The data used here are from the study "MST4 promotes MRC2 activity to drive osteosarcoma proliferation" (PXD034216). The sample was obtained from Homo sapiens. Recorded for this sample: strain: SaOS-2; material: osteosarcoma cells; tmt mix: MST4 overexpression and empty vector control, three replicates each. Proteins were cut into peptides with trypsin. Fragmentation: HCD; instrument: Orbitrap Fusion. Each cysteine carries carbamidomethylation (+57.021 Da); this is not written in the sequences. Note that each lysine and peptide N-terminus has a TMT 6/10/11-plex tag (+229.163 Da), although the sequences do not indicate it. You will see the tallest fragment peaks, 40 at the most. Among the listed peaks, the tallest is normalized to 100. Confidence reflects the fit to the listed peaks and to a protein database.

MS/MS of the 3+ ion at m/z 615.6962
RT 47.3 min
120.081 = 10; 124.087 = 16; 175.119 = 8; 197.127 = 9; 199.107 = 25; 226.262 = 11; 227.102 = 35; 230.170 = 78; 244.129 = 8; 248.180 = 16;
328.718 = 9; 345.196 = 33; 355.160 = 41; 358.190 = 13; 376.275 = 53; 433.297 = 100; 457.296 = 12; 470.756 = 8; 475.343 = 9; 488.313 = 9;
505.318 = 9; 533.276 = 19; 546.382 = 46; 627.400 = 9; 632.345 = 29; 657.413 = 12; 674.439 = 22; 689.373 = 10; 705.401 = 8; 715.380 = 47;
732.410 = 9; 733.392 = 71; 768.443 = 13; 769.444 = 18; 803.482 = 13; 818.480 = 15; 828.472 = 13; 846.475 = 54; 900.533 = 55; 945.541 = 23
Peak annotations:
433.297,y2
230.170,intact tag
733.392,b5
900.533,y6
846.475,b6
376.275,y1
715.380,b5-H2O
546.382,y3
355.160,int(PEQ)
227.102,int(PE)
345.196,b1
632.345,b4
199.107,int(PE-CO)
945.541,b7
674.439,y4
533.276,b3
818.480,a6
803.482,y5
828.472,b6-H2O
657.413,y4-NH3
197.127,int(VP)
705.401,a5
Candidate: N[Deamidated]STVTLVPEQIGK
ID confidence: firm, 99%
Competing matches: none close
Backbone bonds with an ion: 11 of 12
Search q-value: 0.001
Species: Homo sapiens